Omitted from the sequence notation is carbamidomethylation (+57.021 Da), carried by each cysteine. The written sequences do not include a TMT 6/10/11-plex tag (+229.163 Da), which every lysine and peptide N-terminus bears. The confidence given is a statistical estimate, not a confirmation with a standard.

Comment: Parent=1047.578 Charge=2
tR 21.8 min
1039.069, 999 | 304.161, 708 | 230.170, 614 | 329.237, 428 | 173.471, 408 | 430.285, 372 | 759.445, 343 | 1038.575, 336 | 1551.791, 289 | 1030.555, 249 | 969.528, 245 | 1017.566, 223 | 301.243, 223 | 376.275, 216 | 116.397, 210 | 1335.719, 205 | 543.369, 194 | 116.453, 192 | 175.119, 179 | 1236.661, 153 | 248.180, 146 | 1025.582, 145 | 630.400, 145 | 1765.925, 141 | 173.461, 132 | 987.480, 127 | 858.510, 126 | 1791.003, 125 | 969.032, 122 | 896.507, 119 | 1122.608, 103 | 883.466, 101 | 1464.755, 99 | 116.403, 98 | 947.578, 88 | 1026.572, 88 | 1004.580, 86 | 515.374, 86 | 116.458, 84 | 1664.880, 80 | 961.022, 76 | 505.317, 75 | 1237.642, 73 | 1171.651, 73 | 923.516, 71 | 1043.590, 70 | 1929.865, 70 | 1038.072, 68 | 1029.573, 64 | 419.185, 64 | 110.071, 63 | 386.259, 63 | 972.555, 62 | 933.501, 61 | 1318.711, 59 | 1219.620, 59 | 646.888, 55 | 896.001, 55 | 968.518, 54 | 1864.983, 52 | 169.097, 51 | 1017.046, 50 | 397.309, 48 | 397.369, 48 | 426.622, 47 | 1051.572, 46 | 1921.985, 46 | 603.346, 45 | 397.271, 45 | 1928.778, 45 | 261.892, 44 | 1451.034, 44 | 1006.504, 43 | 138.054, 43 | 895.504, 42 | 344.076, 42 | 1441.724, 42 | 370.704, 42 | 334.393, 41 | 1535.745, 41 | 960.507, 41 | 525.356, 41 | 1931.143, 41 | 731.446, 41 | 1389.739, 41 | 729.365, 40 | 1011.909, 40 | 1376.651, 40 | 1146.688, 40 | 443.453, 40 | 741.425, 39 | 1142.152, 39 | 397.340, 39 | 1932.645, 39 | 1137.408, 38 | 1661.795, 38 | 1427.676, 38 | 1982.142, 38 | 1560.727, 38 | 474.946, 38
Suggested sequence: VTISEVNAQFKDER (confidence 99%)
PTMs: only the fixed ones
Molecular formula: C86[13C]8H154N22[15N]2O29
Theoretical neutral mass: 2093.1523 Da
Matched intensity: 58%
Bonds covered: 13 of 13
Source protein: Arsenite translocating ATPase-like protein (CTHT_0061710, G0SFE0)
Location: 219-232
Organism: Chaetomium thermophilum
Stretches of unproven order: none
What each peak is: 175.12 is y1; 304.16 is y2; 419.19 is y3; 923.52 is y5; 1051.57 is y6; 1122.61 is y7; 1236.66 is y8; 1335.72 is y9; 1464.76 is y10; 1551.79 is y11; 1664.88 is y12; 1765.93 is y13; 883.47 is y13++; 329.24 is b1; 430.29 is b2; 543.37 is b3; 630.40 is b4; 759.45 is b5; 858.51 is b6; 972.56 is b7; 1043.59 is b8; 1171.65 is b9; 1318.71 is b10; 1791.00 is b12; 896.00 is b12++; 1219.62 is y8-NH3; 525.36 is b3-H2O; 741.43 is b5-H2O; 1025.58 is b8-H2O; 1026.57 is b8-NH3; 301.24 is a1; 515.37 is a3; 731.45 is a5; 1038.58 is precursor-H2O++; 1039.07 is precursor-NH3++; 230.17 is intact tag

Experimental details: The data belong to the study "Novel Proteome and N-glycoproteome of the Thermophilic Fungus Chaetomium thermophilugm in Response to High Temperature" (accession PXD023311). Sample organism: Thermochaetoides thermophila. Sample conditions: strain: CGMCC 3.17990; material: mycelium; medium: CCM medium; time: 3 days growth; temperature: 30, 50 and 55 °C mixed in one TMT set; fraction: 2. Proteins were digested with trypsin. The instrument was Q Exactive Plus, and the fragmentation method was HCD.